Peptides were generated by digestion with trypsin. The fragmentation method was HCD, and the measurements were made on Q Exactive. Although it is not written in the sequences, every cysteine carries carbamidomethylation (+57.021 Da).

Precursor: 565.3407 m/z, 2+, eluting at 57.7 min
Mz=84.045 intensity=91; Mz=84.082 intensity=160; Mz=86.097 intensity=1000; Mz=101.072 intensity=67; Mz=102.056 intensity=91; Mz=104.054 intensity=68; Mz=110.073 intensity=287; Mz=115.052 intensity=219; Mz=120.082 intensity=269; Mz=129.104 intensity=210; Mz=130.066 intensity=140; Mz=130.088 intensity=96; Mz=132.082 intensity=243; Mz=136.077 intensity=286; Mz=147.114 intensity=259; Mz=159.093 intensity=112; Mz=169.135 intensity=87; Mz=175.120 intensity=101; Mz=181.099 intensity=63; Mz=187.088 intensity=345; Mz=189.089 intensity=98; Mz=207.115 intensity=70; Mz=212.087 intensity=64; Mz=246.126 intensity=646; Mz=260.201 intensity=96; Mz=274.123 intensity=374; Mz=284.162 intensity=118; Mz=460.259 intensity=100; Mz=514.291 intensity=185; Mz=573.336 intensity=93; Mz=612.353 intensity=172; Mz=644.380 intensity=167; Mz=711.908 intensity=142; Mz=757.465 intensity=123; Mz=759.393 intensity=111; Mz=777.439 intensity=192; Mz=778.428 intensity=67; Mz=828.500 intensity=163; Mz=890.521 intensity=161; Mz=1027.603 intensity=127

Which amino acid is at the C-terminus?
Arginine [R].

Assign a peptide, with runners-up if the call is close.
STIALALGVER (0.99)

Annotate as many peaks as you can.
84.045 [immonium E-H2O] | 86.097 [immonium L/I] | 102.056 [immonium E] | 175.120 [y1] | 189.089 [b2] | 284.162 [b3-H2O] | 460.259 [y4] | 573.336 [y5] | 644.380 [y6] | 757.465 [y7] | 828.500 [y8]

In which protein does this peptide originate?
Serine/threonine-protein phosphatase 2A 65 kDa regulatory subunit A alpha isoform (PPP2R1A, P30153), residues 36 to 46 (shared; other genes: 1).

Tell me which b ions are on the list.
b2.

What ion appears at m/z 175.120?
The identity of the m/z 175.120 peak is y1: the last residue (R), charge 1+.